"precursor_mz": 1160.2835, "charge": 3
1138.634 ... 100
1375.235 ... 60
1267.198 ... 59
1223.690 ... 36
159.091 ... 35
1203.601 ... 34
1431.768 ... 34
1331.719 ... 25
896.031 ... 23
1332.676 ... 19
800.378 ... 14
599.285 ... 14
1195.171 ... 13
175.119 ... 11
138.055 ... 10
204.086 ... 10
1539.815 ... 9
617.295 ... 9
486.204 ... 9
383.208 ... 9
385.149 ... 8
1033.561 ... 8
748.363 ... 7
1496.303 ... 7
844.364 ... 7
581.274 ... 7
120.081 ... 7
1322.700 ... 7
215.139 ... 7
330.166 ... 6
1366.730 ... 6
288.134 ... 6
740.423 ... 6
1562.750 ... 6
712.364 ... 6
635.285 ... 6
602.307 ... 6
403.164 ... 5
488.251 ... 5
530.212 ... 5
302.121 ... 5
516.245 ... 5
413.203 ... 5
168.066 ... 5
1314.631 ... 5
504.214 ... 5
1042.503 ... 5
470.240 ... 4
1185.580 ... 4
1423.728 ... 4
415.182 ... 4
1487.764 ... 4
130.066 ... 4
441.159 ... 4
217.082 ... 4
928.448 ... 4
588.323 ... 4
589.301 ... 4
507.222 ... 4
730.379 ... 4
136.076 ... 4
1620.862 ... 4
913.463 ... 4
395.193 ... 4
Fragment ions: y1 175.12; y13 2+ 740.42; y16 2+ 896.03; y18 2+ 1033.56; y20 2+ 1138.63; y21 2+ 1195.17; y22 2+ 1223.69; y23 2+ 1267.20; y24 2+ 1331.72; y25 2+ 1375.24; y26 2+ 1431.77; y27 2+ 1496.30; y28 2+ 1539.82; b2 215.14; b4 488.25; b5 617.30; b6 730.38; y25-NH3 2+ 1366.73; b3-H2O 383.21; b4-H2O 470.24; b5-H2O 599.29; b6-H2O 712.36; b8-H2O 928.45; b11-H2O 1185.58; a5 589.30; internal-SE 217.08; internal-TW 288.13; internal-SEL 330.17; internal-WSE-H2O 385.15; internal-WSE 403.16; internal-PLC(+57.02)D 486.20; internal-WSEL 516.25; Imm-W 159.09
Ranked matches:
- ITWSELSESGLPLC(+57.02)DVVINLAGENILNPLRR (good, 90%)
Mods: carbamidomethylation on C14; Formula: C153H252N42O48S; Precursor mass error: -0.1 ppm; Intensity explained: 72%; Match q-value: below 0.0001; From protein: Epimerase family protein SDR39U1 (Sdr39u1, Q5M8N4); Order not shown by the fragments: I1-T2, P12-L13, C14-D15, V16-I18, N19-R30

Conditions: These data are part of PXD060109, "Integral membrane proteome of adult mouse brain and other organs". Species: Mus musculus. Conditions of this sample: genotype: wild type; material: forebrain; extract: integral membrane fraction (carbonate-extracted); time: adult. Enzyme: trypsin.